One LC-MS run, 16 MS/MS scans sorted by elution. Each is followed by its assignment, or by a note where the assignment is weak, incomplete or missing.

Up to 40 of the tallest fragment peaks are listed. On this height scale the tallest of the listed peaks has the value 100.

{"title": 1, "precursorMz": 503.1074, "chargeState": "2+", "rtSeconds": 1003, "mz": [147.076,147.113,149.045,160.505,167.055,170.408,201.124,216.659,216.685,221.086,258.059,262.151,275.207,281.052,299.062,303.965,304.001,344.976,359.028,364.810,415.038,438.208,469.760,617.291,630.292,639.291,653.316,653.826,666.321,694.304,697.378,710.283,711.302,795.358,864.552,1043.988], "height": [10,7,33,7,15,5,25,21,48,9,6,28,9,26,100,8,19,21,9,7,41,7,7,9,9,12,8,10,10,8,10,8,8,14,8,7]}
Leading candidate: unidentified

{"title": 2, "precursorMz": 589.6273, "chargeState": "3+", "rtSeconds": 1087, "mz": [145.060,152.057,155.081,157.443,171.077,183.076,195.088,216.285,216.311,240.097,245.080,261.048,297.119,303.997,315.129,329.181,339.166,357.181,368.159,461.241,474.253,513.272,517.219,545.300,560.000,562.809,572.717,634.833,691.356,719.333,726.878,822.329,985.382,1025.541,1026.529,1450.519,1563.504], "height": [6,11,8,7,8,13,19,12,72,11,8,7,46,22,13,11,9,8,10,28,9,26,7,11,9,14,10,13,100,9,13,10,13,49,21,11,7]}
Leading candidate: unknown

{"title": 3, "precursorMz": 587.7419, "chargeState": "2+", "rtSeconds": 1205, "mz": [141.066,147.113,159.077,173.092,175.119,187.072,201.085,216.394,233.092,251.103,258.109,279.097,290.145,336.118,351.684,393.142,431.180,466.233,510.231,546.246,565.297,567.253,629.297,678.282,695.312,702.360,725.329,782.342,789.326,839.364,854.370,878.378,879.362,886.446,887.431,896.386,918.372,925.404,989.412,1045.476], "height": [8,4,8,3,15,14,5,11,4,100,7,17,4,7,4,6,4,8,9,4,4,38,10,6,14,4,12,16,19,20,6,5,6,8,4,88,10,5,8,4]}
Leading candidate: DYGGSQGGYDR
Probability correct: 99%
Error: +0.5 ppm; Share of listed intensity explained: 66%; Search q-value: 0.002; Residues the ladder does not order: D1-Y2, G8-Y9
Fragment assignments:
y1	175.12
a2	251.10
b2	279.10
y2	290.15
b3	336.12
b4	393.14
y4	510.23
y5	567.25
y6-NH3	678.28
y6	695.31
y7	782.34
y8	839.36
y9-H2O	878.38
y9-NH3	879.36
y9	896.39

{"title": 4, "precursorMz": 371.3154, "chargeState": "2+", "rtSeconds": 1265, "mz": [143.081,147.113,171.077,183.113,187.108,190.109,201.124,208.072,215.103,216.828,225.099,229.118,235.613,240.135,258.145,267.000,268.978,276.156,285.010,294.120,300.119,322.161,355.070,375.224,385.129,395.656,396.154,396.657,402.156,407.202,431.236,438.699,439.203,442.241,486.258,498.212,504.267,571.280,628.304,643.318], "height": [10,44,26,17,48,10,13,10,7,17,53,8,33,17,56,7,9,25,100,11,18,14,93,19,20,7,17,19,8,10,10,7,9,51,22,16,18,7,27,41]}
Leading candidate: no peptide assigned

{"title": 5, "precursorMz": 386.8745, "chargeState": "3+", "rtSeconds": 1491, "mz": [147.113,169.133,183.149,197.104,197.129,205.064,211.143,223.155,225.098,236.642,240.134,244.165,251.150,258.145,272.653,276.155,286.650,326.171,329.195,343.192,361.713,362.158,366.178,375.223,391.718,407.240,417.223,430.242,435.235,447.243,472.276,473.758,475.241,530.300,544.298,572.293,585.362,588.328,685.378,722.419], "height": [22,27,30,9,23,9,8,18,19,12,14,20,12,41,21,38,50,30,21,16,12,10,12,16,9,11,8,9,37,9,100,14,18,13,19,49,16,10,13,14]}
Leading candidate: no reliable match

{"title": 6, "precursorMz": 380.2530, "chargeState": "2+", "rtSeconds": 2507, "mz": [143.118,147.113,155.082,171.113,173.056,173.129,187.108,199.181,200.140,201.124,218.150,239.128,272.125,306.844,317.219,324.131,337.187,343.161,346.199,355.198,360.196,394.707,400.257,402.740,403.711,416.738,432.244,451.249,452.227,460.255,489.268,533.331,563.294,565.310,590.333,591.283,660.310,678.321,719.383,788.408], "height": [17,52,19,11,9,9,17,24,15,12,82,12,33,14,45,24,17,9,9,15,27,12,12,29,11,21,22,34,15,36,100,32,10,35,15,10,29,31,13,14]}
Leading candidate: IITVSVK
Probability correct: 30%
Fragment assignments:
y1	147.11
a2	199.18
y5	533.33

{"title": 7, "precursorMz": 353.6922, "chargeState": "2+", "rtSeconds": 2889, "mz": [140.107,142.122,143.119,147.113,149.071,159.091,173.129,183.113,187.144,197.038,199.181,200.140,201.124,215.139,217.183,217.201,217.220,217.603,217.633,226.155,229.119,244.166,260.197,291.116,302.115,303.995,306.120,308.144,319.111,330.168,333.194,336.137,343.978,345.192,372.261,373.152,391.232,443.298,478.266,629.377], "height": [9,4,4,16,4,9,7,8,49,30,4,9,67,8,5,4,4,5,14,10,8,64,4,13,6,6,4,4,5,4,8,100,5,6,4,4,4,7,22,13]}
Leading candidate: unidentified

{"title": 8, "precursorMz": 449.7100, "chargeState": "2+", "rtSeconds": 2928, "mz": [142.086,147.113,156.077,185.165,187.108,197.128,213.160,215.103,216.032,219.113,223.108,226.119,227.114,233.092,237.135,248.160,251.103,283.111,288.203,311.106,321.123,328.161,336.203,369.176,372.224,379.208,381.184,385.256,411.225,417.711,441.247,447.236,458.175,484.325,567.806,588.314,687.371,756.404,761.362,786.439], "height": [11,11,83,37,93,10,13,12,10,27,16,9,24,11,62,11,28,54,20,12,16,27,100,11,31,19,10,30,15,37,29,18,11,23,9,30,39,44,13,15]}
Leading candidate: not identified

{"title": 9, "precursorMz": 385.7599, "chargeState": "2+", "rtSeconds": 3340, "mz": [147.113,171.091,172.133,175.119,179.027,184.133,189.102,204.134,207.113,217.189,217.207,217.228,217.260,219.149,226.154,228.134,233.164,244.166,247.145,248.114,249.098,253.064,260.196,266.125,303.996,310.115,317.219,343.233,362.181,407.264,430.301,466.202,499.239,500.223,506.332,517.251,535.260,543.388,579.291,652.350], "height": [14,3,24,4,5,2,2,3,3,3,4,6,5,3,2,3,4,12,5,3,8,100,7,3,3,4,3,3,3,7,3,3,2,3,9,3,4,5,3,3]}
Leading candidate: NLLLLGK
Probability correct: 85%
Error: -1.2 ppm; Share of listed intensity explained: 10%; Residues the ladder does not order: N1-L2
Fragment assignments:
y1	147.11
y2	204.13
b2	228.13
y3	317.22
y4	430.30
y5	543.39

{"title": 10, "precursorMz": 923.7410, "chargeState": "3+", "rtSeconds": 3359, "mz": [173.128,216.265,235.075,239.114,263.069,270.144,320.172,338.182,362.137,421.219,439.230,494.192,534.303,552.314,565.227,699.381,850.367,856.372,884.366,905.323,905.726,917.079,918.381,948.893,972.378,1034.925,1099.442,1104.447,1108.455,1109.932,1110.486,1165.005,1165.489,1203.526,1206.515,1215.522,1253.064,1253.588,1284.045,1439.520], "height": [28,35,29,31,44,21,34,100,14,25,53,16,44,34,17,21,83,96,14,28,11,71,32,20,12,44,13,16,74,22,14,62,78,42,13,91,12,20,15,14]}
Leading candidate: unassigned

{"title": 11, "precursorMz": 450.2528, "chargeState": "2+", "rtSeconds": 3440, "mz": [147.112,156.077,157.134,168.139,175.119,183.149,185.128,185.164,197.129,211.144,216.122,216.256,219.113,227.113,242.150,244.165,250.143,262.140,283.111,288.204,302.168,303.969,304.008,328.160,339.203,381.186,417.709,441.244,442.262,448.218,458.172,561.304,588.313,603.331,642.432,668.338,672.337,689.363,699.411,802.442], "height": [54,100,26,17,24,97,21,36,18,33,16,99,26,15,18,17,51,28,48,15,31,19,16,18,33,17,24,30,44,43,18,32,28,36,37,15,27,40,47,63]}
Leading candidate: unidentified

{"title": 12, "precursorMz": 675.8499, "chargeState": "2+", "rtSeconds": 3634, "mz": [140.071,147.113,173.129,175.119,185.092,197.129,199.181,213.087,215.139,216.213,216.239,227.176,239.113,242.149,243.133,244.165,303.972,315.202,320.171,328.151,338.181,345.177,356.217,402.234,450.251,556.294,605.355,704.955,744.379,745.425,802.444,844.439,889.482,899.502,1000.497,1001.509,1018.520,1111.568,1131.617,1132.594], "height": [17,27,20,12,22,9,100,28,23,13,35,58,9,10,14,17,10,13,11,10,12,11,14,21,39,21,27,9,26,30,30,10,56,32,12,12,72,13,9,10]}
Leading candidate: unassigned

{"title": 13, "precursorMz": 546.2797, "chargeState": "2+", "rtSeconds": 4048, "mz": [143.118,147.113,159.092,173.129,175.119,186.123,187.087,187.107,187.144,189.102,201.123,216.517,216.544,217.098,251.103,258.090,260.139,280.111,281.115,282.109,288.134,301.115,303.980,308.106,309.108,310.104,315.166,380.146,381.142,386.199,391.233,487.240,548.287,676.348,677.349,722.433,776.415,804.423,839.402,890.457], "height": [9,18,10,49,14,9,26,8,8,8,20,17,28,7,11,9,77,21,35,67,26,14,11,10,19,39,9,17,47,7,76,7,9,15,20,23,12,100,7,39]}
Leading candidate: unidentified

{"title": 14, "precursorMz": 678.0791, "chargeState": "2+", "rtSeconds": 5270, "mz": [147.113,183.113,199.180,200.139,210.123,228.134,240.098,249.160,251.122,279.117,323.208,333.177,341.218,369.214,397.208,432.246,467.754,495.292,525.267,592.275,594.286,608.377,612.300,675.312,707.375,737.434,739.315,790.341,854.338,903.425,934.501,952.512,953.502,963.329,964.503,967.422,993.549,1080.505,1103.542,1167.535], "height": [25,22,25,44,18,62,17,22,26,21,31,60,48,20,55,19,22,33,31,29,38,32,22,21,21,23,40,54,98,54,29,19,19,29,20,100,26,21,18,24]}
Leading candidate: unassigned
Some peaks fit a peptide that may have been co-isolated: QVIPGLEQSLLDM(+15.99)C(+57.02)VGEK (3+, m/z 678.01): y1 147.11, b2 228.13, y3 333.18, b3 341.22, y4 432.25, b5 495.29, y5 592.28, b6 608.38, y6 739.32, y7 854.34, b9 952.51, y8 967.42, y9 1080.51, y10 1167.54

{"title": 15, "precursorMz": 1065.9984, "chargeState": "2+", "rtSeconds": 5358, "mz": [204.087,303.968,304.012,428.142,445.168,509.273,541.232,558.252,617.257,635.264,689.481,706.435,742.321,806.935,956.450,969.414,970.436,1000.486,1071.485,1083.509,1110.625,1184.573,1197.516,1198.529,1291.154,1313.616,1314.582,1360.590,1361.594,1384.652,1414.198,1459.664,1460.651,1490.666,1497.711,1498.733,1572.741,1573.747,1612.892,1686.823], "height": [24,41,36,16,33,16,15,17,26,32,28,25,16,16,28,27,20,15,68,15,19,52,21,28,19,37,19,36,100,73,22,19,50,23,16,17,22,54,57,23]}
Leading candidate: no confident match

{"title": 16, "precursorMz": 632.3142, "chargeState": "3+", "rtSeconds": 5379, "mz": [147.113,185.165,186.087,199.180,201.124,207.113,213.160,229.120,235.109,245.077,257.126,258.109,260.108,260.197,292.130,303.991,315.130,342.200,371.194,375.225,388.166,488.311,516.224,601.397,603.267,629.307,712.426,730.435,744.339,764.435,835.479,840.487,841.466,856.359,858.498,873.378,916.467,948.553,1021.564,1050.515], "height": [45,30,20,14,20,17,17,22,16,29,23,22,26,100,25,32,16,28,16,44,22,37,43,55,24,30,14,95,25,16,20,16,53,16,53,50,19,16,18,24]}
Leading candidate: not identified

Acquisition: Organism: Bos taurus. Sample conditions: material: testes parenchyma. The sample was digested using trypsin. Fragment spectra were generated by HCD and measured on Q Exactive.